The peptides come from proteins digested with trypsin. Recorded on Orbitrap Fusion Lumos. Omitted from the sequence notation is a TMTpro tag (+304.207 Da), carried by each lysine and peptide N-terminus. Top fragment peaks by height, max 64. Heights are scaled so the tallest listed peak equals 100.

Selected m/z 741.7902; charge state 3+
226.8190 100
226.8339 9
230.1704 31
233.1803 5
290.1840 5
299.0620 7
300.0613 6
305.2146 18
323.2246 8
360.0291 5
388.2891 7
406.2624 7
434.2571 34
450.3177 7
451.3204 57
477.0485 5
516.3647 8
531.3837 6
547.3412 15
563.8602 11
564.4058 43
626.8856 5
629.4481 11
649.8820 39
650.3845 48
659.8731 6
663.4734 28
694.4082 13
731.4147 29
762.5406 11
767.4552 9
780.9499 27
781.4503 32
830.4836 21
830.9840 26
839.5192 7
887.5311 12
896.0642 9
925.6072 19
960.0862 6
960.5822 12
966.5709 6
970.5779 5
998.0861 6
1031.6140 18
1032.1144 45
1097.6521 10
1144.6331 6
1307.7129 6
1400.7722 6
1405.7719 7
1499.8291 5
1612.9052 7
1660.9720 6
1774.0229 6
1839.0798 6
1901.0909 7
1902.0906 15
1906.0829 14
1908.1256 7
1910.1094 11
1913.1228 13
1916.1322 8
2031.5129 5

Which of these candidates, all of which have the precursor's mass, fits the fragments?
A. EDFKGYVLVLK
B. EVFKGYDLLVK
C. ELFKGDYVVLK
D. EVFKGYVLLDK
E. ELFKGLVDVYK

Answer: C
Matching the b and y ions to the spectrum gives 6 for A, 4 for B, 14 for C, 2 for D and 6 for E.

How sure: very strong
Peak annotations:
y(1): 451.3204
y(2): 564.4058
y(3): 663.4734
y(4): 762.5406
y(5): 925.6072
y(7): 1097.6521
b(1): 434.2571
b(2): 547.3412
b(3): 694.4082
b(4)(2+): 563.8602
b(6)(2+): 649.8820
b(7)(2+): 731.4147
b(8)(2+): 780.9499
b(9)(2+): 830.4836
a(1): 406.2624
whole tag: 305.2146
b(6)(2+) isotope: 650.3845
b(8)(2+) isotope: 781.4503
b(9)(2+) isotope: 830.9840